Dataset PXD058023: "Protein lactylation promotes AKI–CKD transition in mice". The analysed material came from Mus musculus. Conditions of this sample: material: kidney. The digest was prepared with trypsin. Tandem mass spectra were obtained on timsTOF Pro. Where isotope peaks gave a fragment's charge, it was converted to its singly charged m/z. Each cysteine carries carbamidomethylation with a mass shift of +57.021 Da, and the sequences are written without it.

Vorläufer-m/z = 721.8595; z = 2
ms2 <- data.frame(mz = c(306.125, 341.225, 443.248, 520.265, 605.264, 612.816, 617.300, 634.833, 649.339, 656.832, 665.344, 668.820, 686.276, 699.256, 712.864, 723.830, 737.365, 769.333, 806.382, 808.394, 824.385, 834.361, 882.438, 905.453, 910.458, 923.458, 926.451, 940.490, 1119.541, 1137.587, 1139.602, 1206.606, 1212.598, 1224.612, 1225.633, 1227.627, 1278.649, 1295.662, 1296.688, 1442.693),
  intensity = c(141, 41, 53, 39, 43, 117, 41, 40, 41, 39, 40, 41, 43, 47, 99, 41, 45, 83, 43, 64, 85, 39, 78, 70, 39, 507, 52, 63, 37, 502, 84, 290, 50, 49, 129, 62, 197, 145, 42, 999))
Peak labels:
y3	306.125
y4	520.265
b3	341.225
b7	737.365
b8	824.385
b9	923.458
b10	1137.587
b11	1224.612
b11²⁺	612.816
b12	1295.662
b8-H2O	806.382
b9-H2O	905.453
b11-H2O	1206.606
b12-NH3	1278.649
p-H2O²⁺	712.864
Possible peptides:
- NIIHGSDSVK[+86.0368]SAE (0.90)
Modifications: hydroxyisobutyrylation on K10; Error: -0.3 ppm; Share of listed intensity explained: 51%; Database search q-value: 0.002; Organism: Mus musculus; Observed mass: 1441.704 Da; Peptide ends: one end was not made by the enzyme